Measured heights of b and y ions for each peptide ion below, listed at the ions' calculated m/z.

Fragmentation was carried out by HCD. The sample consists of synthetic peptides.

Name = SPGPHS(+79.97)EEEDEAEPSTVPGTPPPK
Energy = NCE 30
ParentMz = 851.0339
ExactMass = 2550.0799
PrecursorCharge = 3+
#Ion m/z	Abundance	annotation
147.113	20	y1
185.092	70	b2
244.166	50	y2
341.218	90	y3
347.200	50	y7^2+
438.271	539	y4
539.301	400	y11^2+
573.193	110	b10^2+
603.822	30	y12^2+
637.714	120	b11^2+
673.233	60	b12^2+
693.393	999	y7
737.754	50	b13^2+
792.461	100	y8
893.509	110	y9
901.309	40	b8
978.381	30	b18^2+
980.541	110	y10
1030.351	70	b9
1077.594	669	y11
1145.378	100	b10
1206.636	50	y12
1274.421	90	b11
1345.458	100	b12
1474.501	250	b13
END

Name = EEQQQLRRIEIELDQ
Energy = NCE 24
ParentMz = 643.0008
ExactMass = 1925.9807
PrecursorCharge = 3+
#Ion m/z	Abundance	annotation
147.076	380	y1
262.103	210	y2
375.187	20	y3
642.867	160	y10^2+
655.844	30	b10^2+
712.386	50	b11^2+
776.908	240	b12^2+
833.450	470	b13^2+
834.955	30	y13^2+
890.963	999	b14^2+
899.476	40	y14^2+
END

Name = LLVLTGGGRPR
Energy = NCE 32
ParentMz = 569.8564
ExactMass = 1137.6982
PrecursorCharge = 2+
#Ion m/z	Abundance	annotation
175.119	80	y1
227.175	999	b2
272.172	170	y2
300.172	20	y6^2+
326.244	470	b3
350.696	90	y7^2+
407.238	250	y8^2+
439.328	40	b4
456.772	579	y9^2+
485.294	30	y4
513.314	230	y10^2+
540.376	20	b5
542.316	90	y5
599.337	370	y6
700.385	579	y7
813.469	390	y8
867.541	110	b9
912.537	230	y9
964.594	20	b10
1025.621	20	y10
END

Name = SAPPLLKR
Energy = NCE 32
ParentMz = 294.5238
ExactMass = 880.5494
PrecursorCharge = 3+
#Ion m/z	Abundance	annotation
159.076	170	b2
175.119	609	y1
303.214	130	y2
313.721	340	y5^2+
362.247	80	y6^2+
416.298	440	y3
529.382	509	y4
626.435	999	y5
END

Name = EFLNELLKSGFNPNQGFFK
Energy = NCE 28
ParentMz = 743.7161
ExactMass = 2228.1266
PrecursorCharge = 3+
#Ion m/z	Abundance	annotation
147.113	70	y1
277.118	490	b2
294.181	130	y2
390.202	80	b3
419.216	589	y7^2+
476.238	90	y8^2+
498.271	120	y4
504.245	30	b4
626.330	110	y5
633.288	60	b5
685.846	380	y12^2+
740.373	100	y6
742.388	509	y13^2+
746.372	40	b6
798.930	500	y14^2+
837.425	999	y7
859.456	40	b7
863.452	390	y15^2+
920.473	779	y16^2+
951.468	220	y8
968.484	70	b17^2+
977.015	559	y17^2+
1050.549	30	y18^2+
1098.537	40	y9
1131.604	20	b10
1155.558	90	y10
1242.590	160	y11
1278.673	30	b11
1370.685	40	y12
1392.716	20	b12
END

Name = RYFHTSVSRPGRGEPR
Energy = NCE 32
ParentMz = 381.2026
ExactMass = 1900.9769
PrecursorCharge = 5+
#Ion m/z	Abundance	annotation
175.119	140	y1
256.809	50	y7^3+
272.172	829	y2
302.653	130	b4^2+
320.172	320	b2
336.183	50	y6^2+
337.853	30	y9^3+
353.177	60	b5^2+
370.876	90	y10^3+
378.865	10	b9^3+
384.709	380	y7^2+
396.693	30	b6^2+
399.886	450	y11^3+
401.214	20	y3
433.569	999	y12^3+
446.227	10	b7^2+
458.236	60	y4
467.240	719	b3
479.255	90	y13^3+
501.264	20	b13^3+
506.276	30	y9^2+
555.810	20	y10^2+
599.326	50	y11^2+
604.299	60	b4
649.850	30	y12^2+
751.392	20	b13^2+
END

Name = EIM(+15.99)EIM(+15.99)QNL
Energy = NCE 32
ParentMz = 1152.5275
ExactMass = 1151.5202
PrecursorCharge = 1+
#Ion m/z	Abundance	annotation
132.102	34	y1
243.134	69	b2
246.145	52	y2
374.203	138	y3
390.169	999	b3
519.212	930	b4
521.239	448	y4
632.296	362	b5
779.331	155	b6
END

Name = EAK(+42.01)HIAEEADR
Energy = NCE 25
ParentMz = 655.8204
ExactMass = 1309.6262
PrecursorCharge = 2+
#Ion m/z	Abundance	annotation
175.119	210	y1
201.087	10	b2
290.146	30	y2
361.183	100	y3
371.193	350	b3
470.728	410	y8^2+
490.226	270	y4
508.251	310	b4
555.781	539	y9^2+
591.299	210	y10^2+
619.268	180	y5
621.336	400	b5
690.305	999	y6
692.373	110	b6
803.389	619	y7
821.415	70	b7
940.448	629	y8
950.458	50	b8
1110.554	40	y9
1136.522	110	b10
END

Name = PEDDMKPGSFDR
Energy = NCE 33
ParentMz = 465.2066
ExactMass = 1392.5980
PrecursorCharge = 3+
#Ion m/z	Abundance	annotation
175.119	280	y1
227.103	140	b2
339.664	310	y6^2+
342.130	70	b3
403.711	60	y7^2+
407.176	20	b7^2+
437.214	50	y3
457.157	320	b4
469.232	30	y8^2+
524.246	70	y4
526.745	20	y9^2+
581.268	330	y5
584.259	40	y10^2+
588.197	40	b5
648.780	70	y11^2+
678.321	999	y6
716.292	20	b6
806.416	50	y7
END

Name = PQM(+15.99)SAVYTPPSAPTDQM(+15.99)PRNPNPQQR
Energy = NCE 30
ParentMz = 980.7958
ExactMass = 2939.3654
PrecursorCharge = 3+
#Ion m/z	Abundance	annotation
175.119	42	y1
226.119	276	b2
373.154	255	b3
460.186	106	b4
528.289	32	y4
531.223	213	b5
553.794	21	y9^2+
630.292	234	b6
691.341	213	y11^2+
739.385	42	y6
793.355	85	b7
847.905	64	y14^2+
853.427	21	y7
894.403	117	b8
926.940	32	y16^2+
975.466	159	y17^2+
1023.992	999	y18^2+
1074.516	287	y19^2+
1156.048	383	y20^2+
1205.582	170	y21^2+
1207.049	53	b22^2+
1241.101	53	y22^2+
1253.617	53	y10
1284.617	85	y23^2+
1358.134	53	y24^2+
1381.675	32	y11
END

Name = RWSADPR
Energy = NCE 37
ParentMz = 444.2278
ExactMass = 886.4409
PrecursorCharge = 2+
#Ion m/z	Abundance	annotation
175.119	300	y1
272.172	999	y2
430.220	10	b3
501.257	50	b4
616.284	440	b5
END

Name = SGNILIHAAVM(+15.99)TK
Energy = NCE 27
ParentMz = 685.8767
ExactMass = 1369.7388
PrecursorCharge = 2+
#Ion m/z	Abundance	annotation
147.113	100	y1
248.160	100	y2
259.104	420	b3
372.188	500	b4
387.202	60	y7^2+
395.196	180	y3
443.744	80	y8^2+
485.272	460	b5
494.264	140	y4
500.286	180	y9^2+
556.828	150	y10^2+
562.300	20	b11^2+
565.301	170	y5
598.356	190	b6
613.850	90	y11^2+
636.339	400	y6
642.361	20	y12^2+
735.415	210	b7
773.397	999	y7
806.452	140	b8
877.489	100	b9
886.482	709	y8
976.557	180	b10
999.566	470	y9
1112.650	20	y10
1123.593	90	b11
1224.641	20	b12
END

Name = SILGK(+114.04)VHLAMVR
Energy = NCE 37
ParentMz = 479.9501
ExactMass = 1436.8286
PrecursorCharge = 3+
#Ion m/z	Abundance	annotation
175.119	220	y1
201.123	290	b2
274.187	60	y2
363.708	170	y6^2+
405.228	120	y3
413.242	380	y7^2+
476.265	470	y4
534.311	300	y8^2+
562.821	440	y9^2+
589.349	519	y5
619.364	290	y10^2+
726.408	999	y6
825.476	569	y7
1067.614	40	y8
1124.636	60	y9
END